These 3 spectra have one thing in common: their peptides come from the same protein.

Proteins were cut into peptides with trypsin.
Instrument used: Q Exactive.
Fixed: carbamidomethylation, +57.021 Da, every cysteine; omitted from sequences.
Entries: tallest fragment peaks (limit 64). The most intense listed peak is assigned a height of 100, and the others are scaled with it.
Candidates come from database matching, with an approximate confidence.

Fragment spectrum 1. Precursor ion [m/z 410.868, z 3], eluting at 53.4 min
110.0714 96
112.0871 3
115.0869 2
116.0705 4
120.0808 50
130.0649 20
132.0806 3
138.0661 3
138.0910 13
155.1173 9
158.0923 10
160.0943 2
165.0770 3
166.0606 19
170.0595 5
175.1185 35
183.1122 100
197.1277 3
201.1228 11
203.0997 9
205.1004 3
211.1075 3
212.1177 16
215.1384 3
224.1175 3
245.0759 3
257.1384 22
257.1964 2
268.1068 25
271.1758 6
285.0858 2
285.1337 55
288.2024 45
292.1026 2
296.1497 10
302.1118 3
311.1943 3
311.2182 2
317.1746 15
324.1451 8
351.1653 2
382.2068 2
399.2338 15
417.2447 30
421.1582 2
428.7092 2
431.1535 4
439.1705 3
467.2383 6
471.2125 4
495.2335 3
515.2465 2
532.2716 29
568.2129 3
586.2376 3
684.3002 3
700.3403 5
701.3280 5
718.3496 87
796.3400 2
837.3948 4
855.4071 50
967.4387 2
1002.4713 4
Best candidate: EVFHWDELR
Estimated confidence: very high, 99%
What each peak is:
175.1185: y1 +R
288.2024: y2 +L
417.2447: y3 +E
532.2716: y4 +D
718.3496: y5 +W
855.4071: y6 +H
1002.4713: y7 +F
158.0923: y1-NH3
271.1758: y2-NH3
399.2338: y3-H2O
515.2465: y4-NH3
700.3403: y5-H2O
701.3280: y5-NH3
351.1653: y5-NH3++
837.3948: y6-H2O
211.1075: b2-H2O
495.2335: b4-H2O
796.3400: b6-H2O
201.1228: a2
245.0759: internal DE
257.1384: internal FH-CO
285.1337: internal FH
296.1497: internal HW-CO
302.1118: internal WD
324.1451: internal HW
431.1535: internal WDE
439.1705: internal HWD
471.2125: internal FHW
568.2129: internal HWDE
586.2376: internal FHWD
110.0714: imm(H)
112.0871: imm(R-NH3)
120.0808: imm(F)

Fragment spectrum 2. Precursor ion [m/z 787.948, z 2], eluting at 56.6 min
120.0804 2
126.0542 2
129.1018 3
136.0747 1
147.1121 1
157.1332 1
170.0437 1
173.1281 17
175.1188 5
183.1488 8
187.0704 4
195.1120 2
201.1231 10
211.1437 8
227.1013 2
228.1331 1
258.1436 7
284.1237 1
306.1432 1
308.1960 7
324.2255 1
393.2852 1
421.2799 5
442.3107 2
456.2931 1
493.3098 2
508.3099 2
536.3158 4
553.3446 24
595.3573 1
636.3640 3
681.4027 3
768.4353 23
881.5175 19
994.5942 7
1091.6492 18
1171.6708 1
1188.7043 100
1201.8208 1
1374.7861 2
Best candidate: SLGEPPIISQPPAIR
Estimated confidence: very high, 99%
What each peak is:
175.1188: y1 +R
456.2931: y4 +PAI
553.3446: y5 +P
681.4027: y6 +Q
768.4353: y7 +S
881.5175: y8 +I
994.5942: y9 +I
1091.6492: y10 +P
1188.7043: y11 +P
1374.7861: y13 +GE
201.1231: b2 +SL
258.1436: b3 +G
536.3158: y5-NH3
1171.6708: y11-NH3
173.1281: a2
183.1488: internal PI-CO
187.0704: internal GE
195.1120: internal PP
211.1437: internal PI
227.1013: internal EP
284.1237: internal GEP
308.1960: internal PPI
324.2255: internal PII
421.2799: internal PPII
508.3099: internal PPIIS

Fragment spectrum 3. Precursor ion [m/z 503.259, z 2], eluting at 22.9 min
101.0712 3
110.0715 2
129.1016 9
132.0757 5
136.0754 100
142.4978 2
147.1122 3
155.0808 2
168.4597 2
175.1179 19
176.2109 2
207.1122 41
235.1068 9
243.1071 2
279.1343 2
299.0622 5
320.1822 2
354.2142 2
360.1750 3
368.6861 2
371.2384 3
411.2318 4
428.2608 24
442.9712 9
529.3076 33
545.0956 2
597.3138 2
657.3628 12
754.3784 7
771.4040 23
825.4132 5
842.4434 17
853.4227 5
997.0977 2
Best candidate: YANQTGPVR
Estimated confidence: very high, 99%
What each peak is:
175.1179: y1 +R
371.2384: y3 +PV
428.2608: y4 +G
529.3076: y5 +T
657.3628: y6 +Q
771.4040: y7 +N
842.4434: y8 +A
235.1068: b2 +YA
354.2142: y3-NH3
411.2318: y4-NH3
320.1822: y6-H2O++
754.3784: y7-NH3
825.4132: y8-NH3
207.1122: a2
155.0808: internal GP
243.1071: internal NQ
101.0712: imm(Q)
136.0754: imm(Y)

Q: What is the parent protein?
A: Aldehyde oxidase/xanthine dehydrogenase a/b hammerhead domain-containing protein (HMPREF9195_01260, A0AA87TGM8, Treponema medium).

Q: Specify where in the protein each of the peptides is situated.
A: EVFHWDELR (423-431), YANQTGPVR (434-442), SLGEPPIISQPPAIR (716-730).

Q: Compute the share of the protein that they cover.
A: Residues covered: 33; residues in the protein: 765; coverage: 4%.